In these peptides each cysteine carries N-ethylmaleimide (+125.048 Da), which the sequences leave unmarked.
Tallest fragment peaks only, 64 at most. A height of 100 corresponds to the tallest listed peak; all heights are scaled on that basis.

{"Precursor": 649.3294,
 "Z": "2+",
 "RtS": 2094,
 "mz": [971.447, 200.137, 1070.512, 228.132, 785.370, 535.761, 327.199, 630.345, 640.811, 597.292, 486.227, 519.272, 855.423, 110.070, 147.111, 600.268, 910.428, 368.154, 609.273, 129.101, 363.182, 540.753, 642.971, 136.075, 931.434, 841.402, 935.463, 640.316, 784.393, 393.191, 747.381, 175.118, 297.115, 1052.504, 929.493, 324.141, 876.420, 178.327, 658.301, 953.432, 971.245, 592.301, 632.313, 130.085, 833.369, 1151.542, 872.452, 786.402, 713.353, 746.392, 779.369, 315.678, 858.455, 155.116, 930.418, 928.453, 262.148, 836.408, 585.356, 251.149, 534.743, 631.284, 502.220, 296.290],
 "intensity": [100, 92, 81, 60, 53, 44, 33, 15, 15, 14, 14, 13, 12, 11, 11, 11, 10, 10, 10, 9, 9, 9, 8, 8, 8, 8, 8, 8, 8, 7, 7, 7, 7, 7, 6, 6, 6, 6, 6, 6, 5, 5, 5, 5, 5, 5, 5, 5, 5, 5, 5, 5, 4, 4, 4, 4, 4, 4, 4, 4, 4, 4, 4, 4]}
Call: NIVWHEGVSQ[Deamidated]K
Match probability: 98%
Modifications: deamidation on Q10
Precursor error: -1.5 ppm
Matched intensity: 70%
Cleavages seen: 7 of 10
Observed mass: 1296.644 Da
Order not fixed by the main ion series: H5-E6, G7-V8, S9-Q10
What each peak is: H immonium (110.070) | y1-18 (129.101) | y1-17 (130.085) | y1 (147.111) | a2 (200.137) | b2 (228.132) | WH internal (324.141) | b3 (327.199) | y3 (363.182) | y7(2+) (393.191) | y8(2+) (486.227) | y5 (519.272) | y9(2+) (535.761) | y10(2+) (592.301) | y6-17 (631.284) | prec-18(2+) (640.316) | prec-17(2+) (640.811) | b6 (779.369) | y7 (785.370) | b8 (935.463) | y8-18 (953.432) | y8 (971.447) | y9-18 (1052.504) | y9 (1070.512) | b10 (1151.542)

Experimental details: Species listed for the study: Yarrowia lipolytica and Rhodotorula toruloides. Sample details: strain: IFO0880; material: cells; method: label-free data-dependent acquisition, Orbitrap Fusion Lumos. Proteolytic enzyme: trypsin. Ion dissociation was performed by HCD.